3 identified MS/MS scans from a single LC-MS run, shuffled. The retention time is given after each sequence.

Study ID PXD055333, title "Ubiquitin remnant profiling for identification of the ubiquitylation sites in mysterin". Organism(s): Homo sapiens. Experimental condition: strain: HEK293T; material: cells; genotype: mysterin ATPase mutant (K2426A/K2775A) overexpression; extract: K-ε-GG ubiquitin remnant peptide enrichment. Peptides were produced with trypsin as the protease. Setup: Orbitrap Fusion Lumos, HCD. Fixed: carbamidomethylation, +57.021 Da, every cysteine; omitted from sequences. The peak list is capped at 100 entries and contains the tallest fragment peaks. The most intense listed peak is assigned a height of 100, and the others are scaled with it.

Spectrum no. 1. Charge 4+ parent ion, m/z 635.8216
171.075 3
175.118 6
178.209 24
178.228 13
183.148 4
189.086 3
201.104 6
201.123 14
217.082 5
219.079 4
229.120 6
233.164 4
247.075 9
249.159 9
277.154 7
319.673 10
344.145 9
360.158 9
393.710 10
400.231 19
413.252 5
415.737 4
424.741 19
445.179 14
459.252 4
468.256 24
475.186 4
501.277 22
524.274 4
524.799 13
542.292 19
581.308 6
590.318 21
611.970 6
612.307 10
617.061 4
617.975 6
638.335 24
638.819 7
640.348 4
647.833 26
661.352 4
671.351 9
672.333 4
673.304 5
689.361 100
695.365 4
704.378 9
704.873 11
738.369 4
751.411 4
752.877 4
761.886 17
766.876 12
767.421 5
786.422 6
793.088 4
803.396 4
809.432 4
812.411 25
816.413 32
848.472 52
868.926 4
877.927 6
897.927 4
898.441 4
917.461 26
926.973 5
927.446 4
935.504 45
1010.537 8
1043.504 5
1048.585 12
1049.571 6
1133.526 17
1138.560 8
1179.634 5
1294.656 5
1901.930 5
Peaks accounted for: 175.118: y1 | 400.231: y3 | 501.277: y4 | 638.335: y5 | 319.673: y5 2+ | 751.411: y6 | 848.472: y7 | 424.741: y7 2+ | 935.504: y8 | 468.256: y8 2+ | 1048.585: y9 | 524.799: y9 2+ | 1179.634: y10 | 590.318: y10 2+ | 1294.656: y11 | 647.833: y11 2+ | 704.378: y12 2+ | 761.886: y13 2+ | 812.411: y14 2+ | 877.927: y15 2+ | 617.975: y16 3+ | 413.252: b3 | 542.292: b4 | 689.361: b5 | 786.422: b6 | 393.710: b6 2+ | 917.461: b7 | 1133.526: b9 | 415.737: y7-H2O 2+ | 459.252: y8-H2O 2+ | 581.308: y10-H2O 2+ | 638.819: y11-H2O 2+ | 695.365: y12-H2O 2+ | 752.877: y13-H2O 2+ | 868.926: y15-H2O 2+ | 671.351: b5-H2O | 672.333: b5-NH3 | 189.086: internal TD-CO | 201.123: internal LS | 217.082: internal TD | 219.079: internal DM-CO | 229.120: internal DL | 247.075: internal DM | 344.145: internal DLD | 360.158: internal LDM | 475.186: internal DLDM | 704.873: y12 2+ 13C
Call: K[+114.0429]GLEFPMTDLDMLSPIHTPQR (0.99)
RT (min): 87.4

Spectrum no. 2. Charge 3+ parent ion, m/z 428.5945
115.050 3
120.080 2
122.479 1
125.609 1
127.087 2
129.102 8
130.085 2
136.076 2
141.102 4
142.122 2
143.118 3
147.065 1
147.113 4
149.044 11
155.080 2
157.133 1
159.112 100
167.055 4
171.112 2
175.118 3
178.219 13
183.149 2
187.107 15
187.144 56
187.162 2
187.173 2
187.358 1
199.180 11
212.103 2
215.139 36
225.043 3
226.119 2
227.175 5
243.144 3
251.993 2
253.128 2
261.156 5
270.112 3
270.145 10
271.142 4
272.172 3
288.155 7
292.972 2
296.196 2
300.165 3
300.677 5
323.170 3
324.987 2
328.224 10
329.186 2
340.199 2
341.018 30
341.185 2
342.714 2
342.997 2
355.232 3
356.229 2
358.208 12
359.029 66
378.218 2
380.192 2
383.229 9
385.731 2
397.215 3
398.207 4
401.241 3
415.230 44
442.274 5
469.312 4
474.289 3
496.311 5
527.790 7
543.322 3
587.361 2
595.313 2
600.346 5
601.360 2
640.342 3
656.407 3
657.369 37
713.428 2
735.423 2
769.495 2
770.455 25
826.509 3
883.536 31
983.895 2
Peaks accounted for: 147.113: y1 | 261.156: y2 | 358.208: y3 | 415.230: y4 | 657.369: y5 | 329.186: y5 2+ | 770.455: y6 | 385.731: y6 2+ | 883.536: y7 | 442.274: y7 2+ | 187.107: b2 | 288.155: b3 | 401.241: b4 | 129.102: y1-H2O | 130.085: y1-NH3 | 243.144: y2-H2O | 340.199: y3-H2O | 341.185: y3-NH3 | 398.207: y4-NH3 | 640.342: y5-NH3 | 270.145: b3-H2O | 383.229: b4-H2O | 496.311: b5-H2O | 159.112: a2 | 127.087: internal GP-CO | 155.080: internal GP | 187.144: internal TL-CO | 199.180: internal LL-CO | 212.103: internal PN | 215.139: internal TL | 227.175: internal LL | 272.172: internal K[+114.0429]G-CO | 300.165: internal K[+114.0429]G | 328.224: internal TLL | 356.229: internal IK[+114.0429] | 469.312: internal LIK[+114.0429]
Call: SVTLLIK[+114.0429]GPNK (0.99)
RT (min): 52.6

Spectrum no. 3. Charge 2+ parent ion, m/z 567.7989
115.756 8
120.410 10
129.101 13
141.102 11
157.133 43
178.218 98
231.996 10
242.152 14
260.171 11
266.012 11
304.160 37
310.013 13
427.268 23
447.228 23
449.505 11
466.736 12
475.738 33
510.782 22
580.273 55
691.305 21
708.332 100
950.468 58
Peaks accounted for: 304.160: y2 | 580.273: y4 | 708.332: y5 | 950.468: y6 | 475.738: y6 2+ | 427.268: b3 | 691.305: y5-NH3 | 466.736: y6-H2O 2+ | 157.133: a2
Call: ALK[+114.0429]QFEER (0.99)
RT (min): 38.9